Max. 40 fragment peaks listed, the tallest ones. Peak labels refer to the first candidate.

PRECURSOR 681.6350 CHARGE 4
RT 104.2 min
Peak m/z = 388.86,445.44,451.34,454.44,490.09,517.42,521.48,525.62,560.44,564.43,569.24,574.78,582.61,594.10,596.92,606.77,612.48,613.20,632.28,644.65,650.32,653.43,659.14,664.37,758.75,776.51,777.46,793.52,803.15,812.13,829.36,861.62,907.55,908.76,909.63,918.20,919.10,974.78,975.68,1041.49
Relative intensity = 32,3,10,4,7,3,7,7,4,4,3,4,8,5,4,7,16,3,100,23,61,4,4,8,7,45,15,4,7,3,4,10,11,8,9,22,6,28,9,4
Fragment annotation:
- 451.34: y1 +K[TMTpro]
- 564.43: y2 +L
- 776.51: y4 +PD
- 388.86: y4++
- 653.43: y9++
- 517.42: b2 +[TMTpro]-IV
- 664.37: b3 +F
- 793.52: b4 +E
- 907.55: b5 +N
- 812.13: b12++
- 861.62: b13++ +V
- 918.20: b14++ +L
- 974.78: b15++ +I
- 644.65: y9-H2O++
- 777.46: y4 isotope
Sequence: [TMTpro]-IVFENPDPSDGFVLIPDLK[TMTpro]
Est. probability: 99%
PTMs: a TMTpro tag on the N-terminus and a TMTpro tag on K19
Chemical formula: C115[13C]14H201N23[15N]4O36
Theoretical neutral mass: 2722.5079 Da
Explained intensity: 42%
Bonds covered: 11 of 18
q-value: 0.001
Organism: Homo sapiens
Neutral mass: 2722.511 Da
Order not shown by the fragments: I1-V2, P6-D10, G11-F12, P16-D17

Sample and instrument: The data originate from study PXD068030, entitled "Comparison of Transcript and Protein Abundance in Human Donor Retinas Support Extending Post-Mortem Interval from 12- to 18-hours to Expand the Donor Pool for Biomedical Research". Derived from Homo sapiens. The sample: material: retina (macular punch inferior to fovea); mixed in multiplex: post-mortem interval 12 h and 18 h, 7 donors; fraction: high pH fraction 30% acetonitrile. Protein digestion was performed with trypsin. Acquired on Orbitrap Eclipse with CID. The fragment scans are low resolution (about ±0.5 m/z).